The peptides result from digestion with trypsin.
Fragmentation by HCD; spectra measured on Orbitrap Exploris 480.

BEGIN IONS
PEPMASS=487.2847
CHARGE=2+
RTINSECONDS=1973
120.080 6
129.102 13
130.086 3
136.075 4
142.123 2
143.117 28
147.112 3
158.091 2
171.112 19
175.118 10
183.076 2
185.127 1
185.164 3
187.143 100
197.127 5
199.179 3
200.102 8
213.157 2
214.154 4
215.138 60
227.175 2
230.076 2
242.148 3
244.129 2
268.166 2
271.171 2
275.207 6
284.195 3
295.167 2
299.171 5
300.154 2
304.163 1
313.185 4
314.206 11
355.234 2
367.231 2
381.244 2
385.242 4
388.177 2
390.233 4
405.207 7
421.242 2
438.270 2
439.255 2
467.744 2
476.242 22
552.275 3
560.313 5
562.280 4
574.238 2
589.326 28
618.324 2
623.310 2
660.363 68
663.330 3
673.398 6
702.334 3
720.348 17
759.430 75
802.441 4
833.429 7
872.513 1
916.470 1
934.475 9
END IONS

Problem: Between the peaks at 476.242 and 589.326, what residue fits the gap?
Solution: gap=113.084; residue=leucine or isoleucine (L/I); residue mass=113.084

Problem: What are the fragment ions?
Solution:
175.118  y1 +R
304.163  y2 +E
405.207  y3 +T
476.242  y4 +A
589.326  y5 +L
295.167  y5++
660.363  y6 +A
759.430  y7 +V
872.513  y8 +L
215.138  b2 +TL
314.206  b3 +V
385.242  b4 +A
158.091  y1-NH3
388.177  y3-NH3
197.127  b2-H2O
367.231  b4-H2O
187.143  a2
143.117  internal-VA-CO
171.112  internal-VA
185.127  internal-AL
185.164  internal-LV-CO
213.157  internal-LV
284.195  internal-LVA
355.234  internal-VALA

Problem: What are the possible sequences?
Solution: TLVALATER - 0.90

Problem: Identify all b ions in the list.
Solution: b2, b3 and b4.

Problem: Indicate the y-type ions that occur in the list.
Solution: y1, y2, y3, y4, y5, y6, y7 and y8.